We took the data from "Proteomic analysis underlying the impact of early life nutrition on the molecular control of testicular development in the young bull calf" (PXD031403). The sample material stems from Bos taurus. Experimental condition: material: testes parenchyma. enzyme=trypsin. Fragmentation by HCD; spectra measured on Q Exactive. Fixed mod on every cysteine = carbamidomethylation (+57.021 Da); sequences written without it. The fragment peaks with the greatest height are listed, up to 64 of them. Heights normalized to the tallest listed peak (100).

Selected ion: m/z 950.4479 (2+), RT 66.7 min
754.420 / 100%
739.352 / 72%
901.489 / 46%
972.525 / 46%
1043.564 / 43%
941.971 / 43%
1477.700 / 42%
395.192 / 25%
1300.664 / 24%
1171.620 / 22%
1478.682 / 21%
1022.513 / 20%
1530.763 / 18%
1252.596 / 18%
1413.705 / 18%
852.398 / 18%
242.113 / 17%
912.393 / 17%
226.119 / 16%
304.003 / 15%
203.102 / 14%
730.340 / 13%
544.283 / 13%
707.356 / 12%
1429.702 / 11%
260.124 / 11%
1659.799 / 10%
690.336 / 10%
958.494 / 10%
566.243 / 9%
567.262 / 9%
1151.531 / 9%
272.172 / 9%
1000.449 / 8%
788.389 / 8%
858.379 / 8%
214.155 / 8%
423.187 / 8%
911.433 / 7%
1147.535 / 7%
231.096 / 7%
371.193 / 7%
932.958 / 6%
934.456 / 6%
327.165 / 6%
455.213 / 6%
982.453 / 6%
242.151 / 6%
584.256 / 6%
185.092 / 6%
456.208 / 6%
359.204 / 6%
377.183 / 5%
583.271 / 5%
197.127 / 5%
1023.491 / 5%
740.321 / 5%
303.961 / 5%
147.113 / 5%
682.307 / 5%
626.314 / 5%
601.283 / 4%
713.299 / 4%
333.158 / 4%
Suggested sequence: TTGYPQTEGLLGDCM(ox)LK (confident)
Mods: oxidation on M15
Formula: C80H130N20O29S2
Calculated monoisotopic mass: 1898.8754 Da
Error: +3.1 ppm
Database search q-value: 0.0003
Protein match: SH3 domain containing GRB2 like 3, endophilin A3 (SH3GL3, A0AAA9SU57)
Position in protein: 176-192
Species: Bos taurus
Residues the ladder does not order: P5-Q6, G9-L10, L11-D13, C14-L16
Fragment annotation: y1 at 147.113, y4 at 567.262, y7 at 852.398, y9 at 1022.513, y10 at 1151.531, y11 at 1252.596, y13 at 1477.700, y13++ at 739.352, b2 at 203.102, b3 at 260.124, b4 at 423.187, y12-NH3++ at 682.307, y13-CH4SO at 1413.705, y13-CH4SO++ at 707.356, y13-H2O++ at 730.340, b2-H2O at 185.092, b3-H2O at 242.113, a4 at 395.192, internal-PQT at 327.165, internal-PQTE at 456.208, internal-PQTEGL at 626.314
Probable co-eluting peptide: QLETEEQAAFPLGGASPR (2+, m/z 950.98): b2 at 242.151, y2 at 272.172, y3 at 359.204, b3 at 371.193, y6 at 544.283, b5 at 601.283, y8 at 754.420, b7 at 858.379, y9 at 901.489, y10 at 972.525, y11 at 1043.564, y12 at 1171.620, y13 at 1300.664, y14 at 1429.702, y15 at 1530.763, y16 at 1659.799